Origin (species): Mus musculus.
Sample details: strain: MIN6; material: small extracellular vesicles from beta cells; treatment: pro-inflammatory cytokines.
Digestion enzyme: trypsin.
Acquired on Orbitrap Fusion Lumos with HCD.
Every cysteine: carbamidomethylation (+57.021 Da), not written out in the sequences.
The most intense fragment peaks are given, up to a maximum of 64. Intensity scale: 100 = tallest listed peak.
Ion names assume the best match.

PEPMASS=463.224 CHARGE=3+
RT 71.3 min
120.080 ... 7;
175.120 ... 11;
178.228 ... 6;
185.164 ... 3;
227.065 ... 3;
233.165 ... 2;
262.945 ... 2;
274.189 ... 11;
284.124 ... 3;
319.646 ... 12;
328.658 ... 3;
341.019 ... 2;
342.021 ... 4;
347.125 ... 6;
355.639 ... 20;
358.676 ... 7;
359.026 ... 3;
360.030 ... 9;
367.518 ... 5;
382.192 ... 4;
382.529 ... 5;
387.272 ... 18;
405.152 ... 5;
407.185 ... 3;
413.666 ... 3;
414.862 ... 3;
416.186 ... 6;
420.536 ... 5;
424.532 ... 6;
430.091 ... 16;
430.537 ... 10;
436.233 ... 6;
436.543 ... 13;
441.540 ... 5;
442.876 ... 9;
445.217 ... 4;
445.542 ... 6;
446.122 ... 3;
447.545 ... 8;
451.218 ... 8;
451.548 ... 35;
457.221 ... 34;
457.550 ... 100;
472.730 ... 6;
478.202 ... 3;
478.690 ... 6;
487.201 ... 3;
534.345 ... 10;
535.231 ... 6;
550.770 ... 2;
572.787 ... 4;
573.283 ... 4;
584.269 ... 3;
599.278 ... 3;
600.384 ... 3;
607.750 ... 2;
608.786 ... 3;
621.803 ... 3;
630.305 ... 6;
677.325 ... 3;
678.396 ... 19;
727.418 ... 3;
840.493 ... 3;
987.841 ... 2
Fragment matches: y1 = 175.120, y2 = 274.189, y3 = 387.272, y4 = 534.345, y6 = 678.396, y7(2+) = 416.186, y8(2+) = 472.730, y10(2+) = 572.787, y11(2+) = 630.305, y11(3+) = 420.536, y7-H2O(2+) = 407.185, b2-NH3 = 227.065, parent-H2O(3+) = 457.221, parent-NH3(3+) = 457.550, immonium F = 120.080
First choice: QDTVIDGSFIVR + a calcium ion in place of two protons (+37.947 Da) (site open) [low, 45%]; or QDTVLDGSFIVR, carrying a calcium ion in place of two protons (+37.947 Da) at an undetermined site [low, 45%]
Observed mass: 1386.650 Da